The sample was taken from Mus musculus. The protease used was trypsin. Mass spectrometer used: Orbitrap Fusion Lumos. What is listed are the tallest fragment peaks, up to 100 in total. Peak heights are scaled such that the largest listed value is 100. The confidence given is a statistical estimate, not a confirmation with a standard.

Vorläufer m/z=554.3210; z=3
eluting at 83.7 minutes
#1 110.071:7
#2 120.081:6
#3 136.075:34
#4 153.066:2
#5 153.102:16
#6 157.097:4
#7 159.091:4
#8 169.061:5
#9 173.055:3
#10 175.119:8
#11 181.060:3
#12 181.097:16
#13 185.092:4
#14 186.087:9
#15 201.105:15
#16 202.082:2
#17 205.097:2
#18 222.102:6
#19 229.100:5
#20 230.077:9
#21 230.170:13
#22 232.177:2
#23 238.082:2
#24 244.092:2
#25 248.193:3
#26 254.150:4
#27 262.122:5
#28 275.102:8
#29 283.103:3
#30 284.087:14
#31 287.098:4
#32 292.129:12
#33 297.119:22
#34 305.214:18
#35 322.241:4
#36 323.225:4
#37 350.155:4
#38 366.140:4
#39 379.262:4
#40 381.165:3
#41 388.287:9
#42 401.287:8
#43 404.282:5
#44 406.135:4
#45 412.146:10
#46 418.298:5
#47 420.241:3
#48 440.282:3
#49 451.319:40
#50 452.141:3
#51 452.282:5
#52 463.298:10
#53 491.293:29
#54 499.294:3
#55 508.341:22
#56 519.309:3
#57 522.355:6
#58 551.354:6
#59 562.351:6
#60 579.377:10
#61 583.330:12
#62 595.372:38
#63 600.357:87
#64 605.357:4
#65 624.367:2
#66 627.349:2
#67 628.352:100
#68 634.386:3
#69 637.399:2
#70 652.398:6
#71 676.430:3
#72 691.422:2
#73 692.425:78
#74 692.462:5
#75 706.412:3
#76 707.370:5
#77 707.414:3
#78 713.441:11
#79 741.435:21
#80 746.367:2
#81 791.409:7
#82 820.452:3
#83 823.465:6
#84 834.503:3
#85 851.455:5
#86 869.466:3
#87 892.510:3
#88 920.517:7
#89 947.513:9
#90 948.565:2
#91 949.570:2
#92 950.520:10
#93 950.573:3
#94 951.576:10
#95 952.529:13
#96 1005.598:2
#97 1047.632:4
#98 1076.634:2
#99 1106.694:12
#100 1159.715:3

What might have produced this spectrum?
[TMTpro]-WHIPMPSGK[TMTpro]
Conf.: very high, 99%

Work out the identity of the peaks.
imm. H 110.071, int(PS-28) 157.097, imm. W 159.091, int(PS) 185.092, int(PM-28) 201.105, int(PM) 229.100, intact tag 305.214, y1 451.319, a1 463.298, b1 491.293, y2 508.341, y3 595.372, a2 600.357, b2 628.352, y4 692.425, a3 713.441, b3 741.435, y5 823.465, y6 920.517

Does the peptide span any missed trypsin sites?
The peptide contains none.

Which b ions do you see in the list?
b1, b2 and b3.

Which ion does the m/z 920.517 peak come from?
The annotation at m/z 920.517 is y6, which stands for the last 6 residues (PMPSGK), charge 1+.